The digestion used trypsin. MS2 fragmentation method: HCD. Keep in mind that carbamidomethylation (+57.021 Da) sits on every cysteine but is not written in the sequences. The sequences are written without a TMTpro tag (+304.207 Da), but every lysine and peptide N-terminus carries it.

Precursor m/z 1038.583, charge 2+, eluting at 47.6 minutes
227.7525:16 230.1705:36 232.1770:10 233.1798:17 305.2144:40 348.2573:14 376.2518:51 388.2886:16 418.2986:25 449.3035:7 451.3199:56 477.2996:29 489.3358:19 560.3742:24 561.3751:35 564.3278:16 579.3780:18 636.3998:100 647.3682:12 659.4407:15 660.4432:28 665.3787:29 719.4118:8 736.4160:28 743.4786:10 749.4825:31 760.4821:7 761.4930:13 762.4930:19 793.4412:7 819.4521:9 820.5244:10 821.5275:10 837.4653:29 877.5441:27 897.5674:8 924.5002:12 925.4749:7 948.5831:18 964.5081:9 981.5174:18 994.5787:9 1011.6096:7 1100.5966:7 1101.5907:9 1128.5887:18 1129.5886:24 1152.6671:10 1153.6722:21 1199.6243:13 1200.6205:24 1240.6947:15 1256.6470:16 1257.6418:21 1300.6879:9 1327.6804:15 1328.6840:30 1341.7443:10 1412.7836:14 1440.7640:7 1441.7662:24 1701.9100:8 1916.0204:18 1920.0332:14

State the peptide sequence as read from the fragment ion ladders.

The precursor at m/z 1038.583 with charge 2+ has a neutral mass of 2075.151 Da.

y ladder, read from the C-terminal end, beginning with water plus a proton (19.018):
y1 451.3199: +432.3021 = K(+304.21)
y2 579.3780: +128.0581 = Q
y3 636.3998: +57.0218 = G
y4 749.4825: +113.0827 = L/I
y5 820.5244: +71.0419 = A
y6 877.5441: +57.0197 = G
y7 948.5831: +71.0390 = A
y9 1152.6671: +204.0840 = possibly F + G (order not shown)
MH+ exceeds the last y ion by 923.49, corresponding to a gap (residues unknown)

The b series is read from the N-terminus and starts from a proton (1.007):
b1 376.2518: +375.2445 = A with the terminal +304.21
b2 477.2996: +101.0478 = T
b3 564.3278: +87.0282 = S
b4 665.3787: +101.0509 = T
b5 736.4160: +71.0373 = A
b6 837.4653: +101.0493 = T
b7 924.5002: +87.0349 = S
b8 981.5174: +57.0172 = G
b9 1128.5887: +147.0713 = F
b10 1199.6243: +71.0356 = A
b11 1256.6470: +57.0227 = G
b12 1327.6804: +71.0334 = A
b13 1440.7640: +113.0836 = L/I
Step from the final b ion to the whole peptide (MH+ - H2O): 617.38 = a gap (residues unknown)

Matched to ATSTATSGFAGAIGQK, 2075.151 Da calc. Caveat: nothing in these steps tells L from I.

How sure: 99%
Labelled peaks: 305.2144 is tag ion, 348.2573 is a(1), 376.2518 is b(1), 449.3035 is a(2), 451.3199 is y(1), 477.2996 is b(2), 564.3278 is b(3), 579.3780 is y(2), 636.3998 is y(3), 647.3682 is b(4)-H2O, 665.3787 is b(4), 736.4160 is b(5), 749.4825 is y(4), 819.4521 is b(6)-H2O, 820.5244 is y(5), 821.5275 is y(5) isotope, 837.4653 is b(6), 877.5441 is y(6), 924.5002 is b(7), 948.5831 is y(7), 981.5174 is b(8), 1100.5966 is a(9), 1101.5907 is a(9) isotope, 1128.5887 is b(9), 1129.5886 is b(9) isotope, 1152.6671 is y(9), 1199.6243 is b(10), 1256.6470 is b(11), 1257.6418 is b(11) isotope, 1327.6804 is b(12), 1440.7640 is b(13)